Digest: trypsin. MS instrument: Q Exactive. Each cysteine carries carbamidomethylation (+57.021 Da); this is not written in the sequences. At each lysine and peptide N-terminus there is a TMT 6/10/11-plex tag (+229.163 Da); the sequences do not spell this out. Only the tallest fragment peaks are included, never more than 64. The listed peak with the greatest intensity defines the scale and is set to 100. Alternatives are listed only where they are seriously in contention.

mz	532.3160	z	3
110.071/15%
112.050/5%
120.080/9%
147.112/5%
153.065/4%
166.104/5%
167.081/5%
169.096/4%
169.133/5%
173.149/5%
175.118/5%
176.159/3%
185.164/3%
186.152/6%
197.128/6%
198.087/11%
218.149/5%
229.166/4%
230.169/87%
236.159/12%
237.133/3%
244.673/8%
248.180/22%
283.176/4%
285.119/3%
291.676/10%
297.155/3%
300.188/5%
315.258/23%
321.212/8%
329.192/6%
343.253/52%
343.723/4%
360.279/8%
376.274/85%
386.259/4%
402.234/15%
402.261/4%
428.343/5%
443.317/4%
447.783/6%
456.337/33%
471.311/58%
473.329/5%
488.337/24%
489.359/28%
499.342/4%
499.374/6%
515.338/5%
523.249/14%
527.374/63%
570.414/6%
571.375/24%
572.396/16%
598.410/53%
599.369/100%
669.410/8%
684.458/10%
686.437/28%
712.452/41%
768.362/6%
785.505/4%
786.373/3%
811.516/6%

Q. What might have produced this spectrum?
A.
  IQQLVNT[+79.9663]LK [99%]

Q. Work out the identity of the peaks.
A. tag ion 230.169; a1 315.258; b1 343.253; y4-H3PO4²⁺ 343.723; y1 376.274; a2 443.317; b2 471.311; y2 489.359; a3 571.375; y3-H3PO4 572.396; b3 599.369; a4 684.458; y4-H3PO4 686.437; b4 712.452; y5-H3PO4 785.505; b5 811.516

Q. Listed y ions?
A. y1 and y2.

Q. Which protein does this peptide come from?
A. Disco-interacting protein 2 homolog C (DIP2C, Q9Y2E4), residues 258 to 266.

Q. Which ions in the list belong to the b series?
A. b1, b2, b3, b4 and b5.